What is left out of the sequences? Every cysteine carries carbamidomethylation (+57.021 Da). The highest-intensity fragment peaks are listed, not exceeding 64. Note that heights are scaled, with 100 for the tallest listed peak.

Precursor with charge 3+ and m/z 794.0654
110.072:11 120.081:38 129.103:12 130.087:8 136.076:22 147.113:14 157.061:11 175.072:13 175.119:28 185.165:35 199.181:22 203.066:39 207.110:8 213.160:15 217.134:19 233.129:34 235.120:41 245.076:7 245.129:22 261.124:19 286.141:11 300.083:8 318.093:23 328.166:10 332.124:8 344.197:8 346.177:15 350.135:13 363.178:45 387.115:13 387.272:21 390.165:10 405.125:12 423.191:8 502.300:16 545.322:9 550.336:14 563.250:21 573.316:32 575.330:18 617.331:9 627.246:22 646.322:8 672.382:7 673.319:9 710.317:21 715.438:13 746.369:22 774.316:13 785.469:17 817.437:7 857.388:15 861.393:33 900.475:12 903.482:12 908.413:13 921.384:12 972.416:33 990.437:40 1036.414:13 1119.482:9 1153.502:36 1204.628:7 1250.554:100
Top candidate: IVPHQPLPFTPYEDEDDVLR
Confidence: 0.99
Modifications: none | Precursor error: -0.1 ppm | Intensity explained: 59% | Cleavages seen: 13 of 19 | Measured neutral mass: 2379.174 Da
Peak annotations:
110.072 11 H immonium
120.081 38 F immonium
129.103 12 ?
130.087 8 ?
136.076 22 Y immonium
147.113 14 ?
157.061 11 ?
175.072 13 ?
175.119 28 y1
185.165 35 a2
199.181 22 ?
203.066 39 ?
207.110 8 ?
213.160 15 b2
217.134 19 int(PF-CO)
233.129 34 int(PY-CO)
235.120 41 int(PH)
245.076 7 int(ED)
245.129 22 int(PF)
261.124 19 int(PY)
286.141 11 ?
300.083 8 ?
318.093 23 ?
328.166 10 int(PFT-H2O)
332.124 8 ?
344.197 8 ?
346.177 15 int(PFT)
350.135 13 ?
363.178 45 int(PHQ)
387.115 13 ?
387.272 21 y3
390.165 10 int(PYE)
405.125 12 ?
423.191 8 ?
502.300 16 y4
545.322 9 ?
550.336 14 ?
563.250 21 ?
573.316 32 int(PHQPL)
575.330 18 b5
617.331 9 y5
627.246 22 ?
646.322 8 ?
672.382 7 b6
673.319 9 ?
710.317 21 ?
715.438 13 ?
746.369 22 y6
774.316 13 ?
785.469 17 b7
817.437 7 ?
857.388 15 ?
861.393 33 y7
900.475 12 ?
903.482 12 ?
908.413 13 ?
921.384 12 ?
972.416 33 ?
990.437 40 y8
1036.414 13 ?
1119.482 9 ?
1153.502 36 y9
1204.628 7 ?
1250.554 100 y10

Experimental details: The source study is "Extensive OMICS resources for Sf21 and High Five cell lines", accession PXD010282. Species in the dataset: Spodoptera frugiperda and Trichoplusia ni. The sample: strain: Sf21; material: cells; extract: tryptic peptides, high pH reversed-phase prefractionated; method: MaxQuant Andromeda peak list, HCD FTMS. The proteins were cleaved with trypsin. Fragment m/z values are singly charged equivalents where a charge could be assigned, and as recorded otherwise.